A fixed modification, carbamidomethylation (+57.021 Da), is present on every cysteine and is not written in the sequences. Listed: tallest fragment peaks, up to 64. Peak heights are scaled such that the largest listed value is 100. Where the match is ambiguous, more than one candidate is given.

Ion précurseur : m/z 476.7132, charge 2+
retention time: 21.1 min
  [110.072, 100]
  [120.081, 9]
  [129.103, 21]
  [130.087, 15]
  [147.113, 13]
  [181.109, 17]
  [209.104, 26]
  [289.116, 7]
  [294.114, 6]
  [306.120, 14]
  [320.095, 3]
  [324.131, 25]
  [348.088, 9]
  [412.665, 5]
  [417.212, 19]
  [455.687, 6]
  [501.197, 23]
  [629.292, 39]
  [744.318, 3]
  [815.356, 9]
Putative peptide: HADPDFTK plus a sodium ion in place of a proton (+21.982 Da), site not determined (90%)
Interpreted peaks:
110.072	H immonium
629.292	y5
209.104	b2
324.131	b3
129.103	y1-H2O
181.109	a2
130.087	y1-NH3
306.120	b3-H2O
147.113	y1
120.081	F immonium
815.356	y7
744.318	y6

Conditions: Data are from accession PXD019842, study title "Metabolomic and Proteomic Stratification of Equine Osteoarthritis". Species of origin: Equus caballus. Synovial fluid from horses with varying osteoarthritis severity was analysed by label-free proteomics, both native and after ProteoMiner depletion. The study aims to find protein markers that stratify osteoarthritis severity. Experimental condition: material: synovial fluid; extract: ProteoMiner depleted. Protease used: trypsin. Spectrometer: Q Exactive.